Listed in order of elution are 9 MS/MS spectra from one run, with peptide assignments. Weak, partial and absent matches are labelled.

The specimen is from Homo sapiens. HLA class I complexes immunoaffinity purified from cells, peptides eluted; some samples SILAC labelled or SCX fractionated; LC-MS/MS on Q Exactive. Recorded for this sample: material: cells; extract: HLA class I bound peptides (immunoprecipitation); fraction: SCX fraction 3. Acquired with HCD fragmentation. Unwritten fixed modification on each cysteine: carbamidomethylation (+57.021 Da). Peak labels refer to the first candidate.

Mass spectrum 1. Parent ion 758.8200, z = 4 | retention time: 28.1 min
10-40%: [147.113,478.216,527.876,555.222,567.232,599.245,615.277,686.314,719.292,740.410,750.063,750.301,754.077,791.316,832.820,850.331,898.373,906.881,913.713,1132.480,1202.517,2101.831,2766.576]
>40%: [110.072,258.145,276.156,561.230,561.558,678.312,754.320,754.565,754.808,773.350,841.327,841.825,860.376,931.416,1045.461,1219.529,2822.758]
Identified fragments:
- 147.113: y1+
- 276.156: y2+
- 478.216: y4+
- 615.277: y5+
- 686.314: y6+
- 773.350: y7+
- 860.376: y8+
- 931.416: y9+
- 1045.461: y10+
- 1132.480: y11+
- 1219.529: y12+
- 850.331: b16++
- 567.232: b16+++
- 906.881: b17++
- 258.145: y2-H2O+
- 791.316: b15-NH3++
- 841.327: b16-H2O++
- 841.825: b16-NH3++
- 898.373: b17-NH3++
- 754.077: precursor-H2O++++
- 754.320: precursor-NH3++++
- 110.072: imm H
- 754.565: precursor-NH3++++ M+1
Sequences that fit: {"QGHSDSHYSSHSSSNTLSSNASSAHSDEK as its M+1 isotope": "fairly high"}

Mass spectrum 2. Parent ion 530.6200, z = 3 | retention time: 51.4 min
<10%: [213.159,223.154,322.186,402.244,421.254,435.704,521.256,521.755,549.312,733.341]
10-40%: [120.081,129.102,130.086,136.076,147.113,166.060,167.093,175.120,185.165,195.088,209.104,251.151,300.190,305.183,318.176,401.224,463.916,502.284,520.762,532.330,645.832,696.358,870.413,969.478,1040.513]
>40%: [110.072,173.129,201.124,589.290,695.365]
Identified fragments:
- 147.113: y1+
- 733.341: y6+
- 870.413: y7+
- 435.704: y7++
- 969.478: y8+
- 1040.513: y9+
- 520.762: y9++
- 589.290: y10++
- 645.832: y11++
- 695.365: y12++
- 463.916: y12+++
- 201.124: b2+
- 300.190: b3+
- 129.102: y1-H2O+
- 130.086: y1-NH3+
- 532.330: b5-H2O+
- 173.129: a2+
- 185.165: int LV-CO
- 209.104: int HA
- 213.159: int LV
- 223.154: int IH-CO
- 251.151: int IH
- 322.186: int IHA
- 421.254: int VIHA
- 110.072: imm H
Sequences that fit: {"SLVIHAVHEEDRGK": "high"}

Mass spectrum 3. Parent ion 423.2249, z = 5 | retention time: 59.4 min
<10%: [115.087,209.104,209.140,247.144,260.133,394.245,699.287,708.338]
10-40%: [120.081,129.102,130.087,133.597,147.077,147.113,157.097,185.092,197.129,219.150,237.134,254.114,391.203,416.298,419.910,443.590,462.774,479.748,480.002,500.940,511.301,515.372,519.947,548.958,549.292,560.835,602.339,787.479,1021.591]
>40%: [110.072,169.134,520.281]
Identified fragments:
- 147.113: y1+
- 416.298: y3+
- 515.372: y4+
- 787.479: y7+
- 394.245: y7++
- 462.774: y8++
- 1021.591: y9+
- 511.301: y9++
- 560.835: y10++
- 419.910: y11+++
- 443.590: y12+++
- 500.940: y14+++
- 519.947: y15+++
- 548.958: y16+++
- 197.129: b2+
- 129.102: y1-H2O+
- 130.087: y1-NH3+
- 169.134: a2+
- 157.097: int PS-CO
- 185.092: int PS
- 209.104: int AH
- 209.140: int HV-CO
- 237.134: int HV
- 110.072: imm H
- 520.281: y15+++ M+1
- 549.292: y16+++ M+1
Sequences that fit: {"PVPSSSGGDAHVPHGSQVIRK": "high"}

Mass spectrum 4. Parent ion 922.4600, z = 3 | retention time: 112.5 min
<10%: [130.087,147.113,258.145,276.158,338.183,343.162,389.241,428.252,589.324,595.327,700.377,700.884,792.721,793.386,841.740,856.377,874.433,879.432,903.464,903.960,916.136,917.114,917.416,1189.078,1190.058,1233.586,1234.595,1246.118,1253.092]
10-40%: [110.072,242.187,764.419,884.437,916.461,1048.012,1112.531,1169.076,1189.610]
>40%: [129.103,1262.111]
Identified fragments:
- 147.113: y1+
- 276.158: y2+
- 389.241: y3+
- 589.324: y5+
- 903.464: y15++
- 1048.012: y18++
- 1112.531: y19++
- 1169.076: y20++
- 1233.586: y21++
- 1262.111: y22++
- 841.740: y22+++
- 884.437: y23+++
- 242.187: b2+
- 428.252: b4+
- 129.103: y1-H2O+
- 130.087: y1-NH3+
- 258.145: y2-H2O+
- 1253.092: y22-H2O++
- 916.136: precursor-H2O+++
- 916.461: precursor-NH3+++
- 338.183: int SHL
- 343.162: int DQV
- 110.072: imm H
- 903.960: y15++ M+1
Sequences that fit: {"LKGELESSDQVREHTSHLEAELEK as its M+1 isotope": "fairly high"}

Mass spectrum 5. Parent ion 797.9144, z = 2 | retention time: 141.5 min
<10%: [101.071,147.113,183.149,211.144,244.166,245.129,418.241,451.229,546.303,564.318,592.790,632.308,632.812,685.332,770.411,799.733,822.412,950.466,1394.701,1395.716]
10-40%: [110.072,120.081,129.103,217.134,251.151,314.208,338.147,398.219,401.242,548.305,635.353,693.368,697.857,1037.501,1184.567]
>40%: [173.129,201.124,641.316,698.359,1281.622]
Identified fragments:
- 147.113: y1+
- 418.241: y3+
- 546.303: y4+
- 693.368: y5+
- 822.412: y6+
- 950.466: y7+
- 1037.501: y8+
- 1184.567: y9+
- 592.790: y9++
- 1281.622: y10+
- 641.316: y10++
- 1394.701: y11+
- 697.857: y11++
- 201.124: b2+
- 314.208: b3+
- 129.103: y1-H2O+
- 632.308: y10-H2O++
- 173.129: a2+
- 183.149: int LP-CO
- 211.144: int LP
- 217.134: int PF-CO
- 245.129: int PF
- 101.071: imm Q
- 120.081: imm F
- 632.812: y10-H2O++ M+1
- 698.359: y11++ M+1
- 1395.716: y11+ M+1
Sequences that fit: {"TVLPFSQEFQRDK": "high"}

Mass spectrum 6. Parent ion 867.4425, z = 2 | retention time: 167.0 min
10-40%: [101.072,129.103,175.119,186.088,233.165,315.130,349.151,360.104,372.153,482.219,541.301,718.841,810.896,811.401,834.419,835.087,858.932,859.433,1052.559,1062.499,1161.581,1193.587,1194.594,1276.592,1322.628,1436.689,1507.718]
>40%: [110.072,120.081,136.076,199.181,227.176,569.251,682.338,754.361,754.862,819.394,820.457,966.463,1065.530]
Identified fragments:
- 175.119: y1+
- 482.219: y3+
- 569.251: y4+
- 682.338: y5+
- 819.394: y6+
- 966.463: y7+
- 1065.530: y8+
- 1193.587: y9+
- 1322.628: y10+
- 1436.689: y11+
- 718.841: y11++
- 1507.718: y12+
- 754.361: y12++
- 810.896: y13++
- 227.176: b2+
- 541.301: b5+
- 1052.559: b9+
- 199.181: a2+
- 858.932: precursor-NH3++
- 186.088: int AN
- 315.130: int ANQ(deam)
- 372.153: int NQ(deam)Q
- 101.072: imm Q
- 110.072: imm H
- 120.081: imm F
- 754.862: y12++ M+1
- 811.401: y13++ M+1
- 859.433: precursor-NH3++ M+1
- 1194.594: y9+ M+1
Sequences that fit: {"LLANQ(deam)QVFHISCFR": "fairly high"}

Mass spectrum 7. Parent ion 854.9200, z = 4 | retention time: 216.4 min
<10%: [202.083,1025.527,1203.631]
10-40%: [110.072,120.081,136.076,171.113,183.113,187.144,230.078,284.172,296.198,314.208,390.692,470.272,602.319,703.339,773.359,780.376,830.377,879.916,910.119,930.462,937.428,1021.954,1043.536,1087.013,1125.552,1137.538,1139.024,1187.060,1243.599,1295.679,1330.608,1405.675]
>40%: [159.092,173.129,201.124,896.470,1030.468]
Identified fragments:
- 284.172: y2+
- 470.272: y4+
- 1243.599: y10+
- 1330.608: y11+
- 773.359: y13++
- 830.377: y14++
- 879.916: y15++
- 937.428: y16++
- 1030.468: y17++
- 1087.013: y18++
- 1137.538: y19++
- 1187.060: y20++
- 201.124: b2+
- 314.208: b3+
- 930.462: b10+
- 1043.536: b11+
- 1021.954: y17-NH3++
- 183.113: b2-H2O+
- 296.198: b3-H2O+
- 1025.527: b11-H2O+
- 173.129: a2+
- 171.113: int LG
- 202.083: int NS
- 230.078: int DN
- 110.072: imm H
- 120.081: imm F
- 136.076: imm Y
- 159.092: imm W
Sequences that fit: {"SLLGSVSDNGIVTLWDVNSQSPYHNFDSVHK as its M+1 isotope": "fairly high"}

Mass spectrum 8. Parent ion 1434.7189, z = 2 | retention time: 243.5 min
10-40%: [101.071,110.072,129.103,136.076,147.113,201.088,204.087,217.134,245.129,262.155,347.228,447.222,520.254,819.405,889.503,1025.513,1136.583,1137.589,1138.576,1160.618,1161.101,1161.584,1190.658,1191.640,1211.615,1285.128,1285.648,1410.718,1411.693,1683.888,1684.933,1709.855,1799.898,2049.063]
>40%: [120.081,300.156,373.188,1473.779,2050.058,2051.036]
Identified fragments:
- 147.113: y1+
- 347.228: y3+
- 1137.589: y10+
- 1410.718: y12+
- 1709.855: y15+
- 1025.513: y19++
- 1211.615: y22++
- 1285.128: y23++
- 201.088: b2+
- 300.156: b3+
- 447.222: b4+
- 819.405: b7+
- 129.103: y1-H2O+
- 373.188: int PFQ
- 520.254: int FPFQ
- 101.071: imm Q
- 120.081: imm F
Sequences that fit: {"EAVFPFQPGSVAEVCITFDQAN(deam)LTVK": "low", "EAVFPFQPGSVAEVCITFDQ(deam)ANLTVK": "low"}

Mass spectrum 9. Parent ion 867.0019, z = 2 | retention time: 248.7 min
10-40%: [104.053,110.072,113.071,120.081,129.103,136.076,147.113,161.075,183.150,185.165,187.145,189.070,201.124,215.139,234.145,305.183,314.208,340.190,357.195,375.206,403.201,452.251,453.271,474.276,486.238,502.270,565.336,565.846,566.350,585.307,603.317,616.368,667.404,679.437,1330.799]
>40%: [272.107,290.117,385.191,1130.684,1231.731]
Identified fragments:
- 147.113: y1+
- 234.145: y2+
- 305.183: y3+
- 452.251: y4+
- 565.336: y5+
- 1130.684: y10+
- 565.846: y10++
- 1231.731: y11+
- 616.368: y11++
- 1330.799: y12+
- 189.070: b2+
- 290.117: b3+
- 403.201: b4+
- 502.270: b5+
- 603.317: b6+
- 129.103: y1-H2O+
- 272.107: b3-H2O+
- 385.191: b4-H2O+
- 585.307: b6-H2O+
- 161.075: a2+
- 375.206: a4+
- 474.276: a5+
- 187.145: int TL-CO
- 201.124: int VT
- 215.139: int TL
- 314.208: int TLV
- 340.190: int PLQ(deam)
- 453.271: int PLQ(deam)L
- 679.437: int PLQ(deam)LLL
- 104.053: imm M
- 120.081: imm F
Sequences that fit: {"GMTLVTPLQ(deam)LLLFASK": "high"}